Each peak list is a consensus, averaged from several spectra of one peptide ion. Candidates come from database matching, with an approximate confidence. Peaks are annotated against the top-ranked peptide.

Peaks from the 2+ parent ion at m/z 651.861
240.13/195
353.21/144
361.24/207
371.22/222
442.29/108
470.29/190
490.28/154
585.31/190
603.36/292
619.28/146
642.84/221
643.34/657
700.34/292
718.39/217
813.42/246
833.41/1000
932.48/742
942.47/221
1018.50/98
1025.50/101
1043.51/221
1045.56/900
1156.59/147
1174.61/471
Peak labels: 240.13: b2-H2O, 353.21: b3-H2O, 361.24: y3, 371.22: b3, 442.29: a4, 470.29: b4, 490.28: y4, 585.31: b5, 603.36: y5, 642.84: precursor-H2O^2+, 643.34: precursor-NH3^2+, 700.34: b6, 718.39: y6, 813.42: b7, 833.41: y7, 932.48: y8, 942.47: b8, 1025.50: b9-H2O, 1043.51: b9, 1045.56: y9, 1156.59: b10, 1174.61: y10
Best candidate: KELVDDIETLK
Confidence in the match: 99%
Other candidates: none found
Mods: none | Order taken from the database: none

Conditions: organism=Zea mays. Precursors were fragmented using CID.